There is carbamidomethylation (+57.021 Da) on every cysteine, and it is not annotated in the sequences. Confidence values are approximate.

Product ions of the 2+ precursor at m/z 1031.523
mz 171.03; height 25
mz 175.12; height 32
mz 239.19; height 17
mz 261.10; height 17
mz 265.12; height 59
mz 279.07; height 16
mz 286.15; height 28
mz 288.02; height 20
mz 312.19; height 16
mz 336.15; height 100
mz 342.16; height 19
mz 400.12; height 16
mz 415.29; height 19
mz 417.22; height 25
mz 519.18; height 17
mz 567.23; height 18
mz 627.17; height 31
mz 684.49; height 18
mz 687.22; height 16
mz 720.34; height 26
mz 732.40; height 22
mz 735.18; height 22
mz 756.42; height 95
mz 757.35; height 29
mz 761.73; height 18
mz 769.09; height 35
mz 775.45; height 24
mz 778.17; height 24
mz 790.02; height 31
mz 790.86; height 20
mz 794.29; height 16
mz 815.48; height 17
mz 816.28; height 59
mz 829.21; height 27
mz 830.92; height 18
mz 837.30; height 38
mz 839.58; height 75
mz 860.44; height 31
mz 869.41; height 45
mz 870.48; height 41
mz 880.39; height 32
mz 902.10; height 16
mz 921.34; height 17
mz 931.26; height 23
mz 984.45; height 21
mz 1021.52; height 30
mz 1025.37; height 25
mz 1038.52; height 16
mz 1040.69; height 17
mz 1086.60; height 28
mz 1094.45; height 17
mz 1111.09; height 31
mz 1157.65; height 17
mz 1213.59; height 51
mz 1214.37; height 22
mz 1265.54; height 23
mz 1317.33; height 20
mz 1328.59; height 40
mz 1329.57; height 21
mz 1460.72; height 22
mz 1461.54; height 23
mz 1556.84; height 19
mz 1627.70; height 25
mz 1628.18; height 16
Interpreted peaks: 175.12: y1, 265.12: b2, 336.15: b3, 400.12: y3-NH3, 417.22: y3 or b4-H2O, 756.42: y6, 757.35: y6 isotope, 869.41: y7, 984.45: y8, 1213.59: y10, 1328.59: y11, 1329.57: y11 isotope, 1556.84: y13, 1627.70: y14
Suggested sequence: TYAVADIDQTDLPIEEIR
Reliability: very strong, 99%
Modified residues: none; Elemental formula: C90H144N22O33; Theoretical neutral mass: 2061.0266 Da; Bonds covered: 10 of 17; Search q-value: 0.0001; Protein match: histidine kinase (Tery_4749, Q10VL9); Residues: 449-466; Order not shown by the fragments: T1-Y2, D6-I7, Q9-T10, P13-I17

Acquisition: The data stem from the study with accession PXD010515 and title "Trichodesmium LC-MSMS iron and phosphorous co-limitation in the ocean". Derived from Trichodesmium erythraeum IMS101. Experimental condition: strain: IMS101. The digest was prepared with trypsin. Instrument = Orbitrap Fusion. Fragment tolerance: 0.5 m/z.